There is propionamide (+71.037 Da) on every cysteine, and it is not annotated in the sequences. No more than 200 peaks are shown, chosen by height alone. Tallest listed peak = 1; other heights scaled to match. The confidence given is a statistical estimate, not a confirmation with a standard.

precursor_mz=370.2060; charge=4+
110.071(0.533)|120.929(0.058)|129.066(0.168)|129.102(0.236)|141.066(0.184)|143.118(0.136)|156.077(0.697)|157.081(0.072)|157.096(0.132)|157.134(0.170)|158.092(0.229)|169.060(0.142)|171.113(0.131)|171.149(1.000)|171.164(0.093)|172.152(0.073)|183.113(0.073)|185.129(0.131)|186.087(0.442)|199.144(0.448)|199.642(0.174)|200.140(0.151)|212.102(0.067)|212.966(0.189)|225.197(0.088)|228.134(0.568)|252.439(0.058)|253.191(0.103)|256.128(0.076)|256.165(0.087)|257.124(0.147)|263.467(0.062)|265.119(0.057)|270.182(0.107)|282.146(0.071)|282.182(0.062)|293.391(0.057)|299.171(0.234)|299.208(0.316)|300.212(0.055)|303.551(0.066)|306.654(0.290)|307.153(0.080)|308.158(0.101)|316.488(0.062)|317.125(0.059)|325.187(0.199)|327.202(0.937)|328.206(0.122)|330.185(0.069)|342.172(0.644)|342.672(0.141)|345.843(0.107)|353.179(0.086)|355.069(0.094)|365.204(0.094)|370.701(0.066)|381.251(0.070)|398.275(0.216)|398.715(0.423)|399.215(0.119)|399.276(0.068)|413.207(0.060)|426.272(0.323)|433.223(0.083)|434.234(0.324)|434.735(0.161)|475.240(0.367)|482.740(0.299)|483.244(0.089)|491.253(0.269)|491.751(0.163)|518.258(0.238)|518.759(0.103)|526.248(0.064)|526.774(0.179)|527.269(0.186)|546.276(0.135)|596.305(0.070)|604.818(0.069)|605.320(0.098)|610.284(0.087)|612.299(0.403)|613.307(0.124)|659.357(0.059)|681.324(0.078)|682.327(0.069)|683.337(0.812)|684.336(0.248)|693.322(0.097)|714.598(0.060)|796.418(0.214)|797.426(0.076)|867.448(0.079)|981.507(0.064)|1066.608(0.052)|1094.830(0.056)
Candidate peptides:
#1 VVAGVANALAHRYH, probability 99%
PTMs: none | Calculated monoisotopic mass: 1476.7950 Da | Precursor error: -0.1 ppm | Explained intensity: 79% | Bonds covered: 11 of 13 | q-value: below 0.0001 | Protein match: Hemoglobin subunit beta (HBB, P02070) | Residues: 132-145
Matched peaks: 156.08 y1, 475.24 y3, 612.30 y4, 306.65 y4^2, 683.34 y5, 342.17 y5^2, 796.42 y6, 398.72 y6^2, 867.45 y7, 434.23 y7^2, 981.51 y8, 491.25 y8^2, 526.77 y9^2, 604.82 y11^2, 199.14 b2, 270.18 b3, 327.20 b4, 426.27 b5, 482.74 y8-NH3^2, 518.26 y9-NH3^2, 596.31 y11-NH3^2, 171.15 a2, 299.21 a4, 398.28 a5, 129.07 internal AG, 129.10 internal GV-CO, 143.12 internal VA-CO, 157.10 internal GV, 157.13 internal AL-CO, 158.09 internal AN-CO, 171.11 internal VA, 185.13 internal AL, 186.09 internal AN, 228.13 internal VAG, 256.17 internal ALA, 257.12 internal ANA, 299.17 internal NAL, 365.20 internal AHR, 110.07 imm H, 157.08 y1 iso1, 172.15 a2 iso1, 300.21 a4 iso1, 307.15 y4^2 iso1, 328.21 b4 iso1, 342.67 y5^2 iso1, 399.22 y6^2 iso1, 399.28 a5 iso1, 434.74 y7^2 iso1, 483.24 y8-NH3^2 iso1, 491.75 y8^2 iso1, 518.76 y9-NH3^2 iso1, 605.32 y11^2 iso1, 613.31 y4 iso1, 684.34 y5 iso1, 797.43 y6 iso1

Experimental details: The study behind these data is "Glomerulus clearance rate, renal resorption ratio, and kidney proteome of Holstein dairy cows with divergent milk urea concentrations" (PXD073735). The material is from Bos taurus. Sample details: strain: German Holstein; material: kidney cortex and medulla; medium: total mixed ration, 15% crude protein. Digestion was done with trypsin. Instrument: Q Exactive HF.